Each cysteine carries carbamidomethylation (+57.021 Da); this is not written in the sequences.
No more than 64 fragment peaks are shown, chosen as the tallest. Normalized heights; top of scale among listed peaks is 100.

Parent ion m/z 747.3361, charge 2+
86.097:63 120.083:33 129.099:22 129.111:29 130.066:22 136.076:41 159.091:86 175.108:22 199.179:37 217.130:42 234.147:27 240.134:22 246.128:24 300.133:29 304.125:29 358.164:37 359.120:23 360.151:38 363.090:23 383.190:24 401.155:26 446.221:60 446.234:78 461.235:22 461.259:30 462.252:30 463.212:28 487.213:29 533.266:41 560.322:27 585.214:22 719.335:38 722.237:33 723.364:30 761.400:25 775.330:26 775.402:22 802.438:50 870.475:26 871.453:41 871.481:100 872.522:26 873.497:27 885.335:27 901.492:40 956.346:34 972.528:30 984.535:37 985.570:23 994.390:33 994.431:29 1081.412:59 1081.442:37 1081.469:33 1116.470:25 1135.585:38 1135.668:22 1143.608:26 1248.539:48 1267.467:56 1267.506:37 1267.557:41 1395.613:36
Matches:
* IIWSCDWSPDSK (0.99)
Modified residues: only the fixed ones | Chemical formula: C67H96N16O21S | Intensity explained: 23% | Source protein: Elongator complex protein 2 (ELP2, Q6IA86) | Residues: 671-682 | Species: Homo sapiens | Order not shown by the fragments: C5-D6, P9-D10, S11-K12
Marked peaks:
* 86.097 = imm L/I
* 159.091 = imm W
* 199.179 = a(2)
* 234.147 = y(2)
* 446.221 = y(4)
* 533.266 = y(5)
* 719.335 = y(6)
* 775.330 = b(6)
* 994.390 = y(8)
* 1081.412 = y(9)
* 1267.506 = y(10)

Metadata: Material from Homo sapiens was analysed. Conditions of this sample: material: induced pluripotent stem cells; strain: 32R1-P32. Digested with trypsin. Instrument: TripleTOF 5600.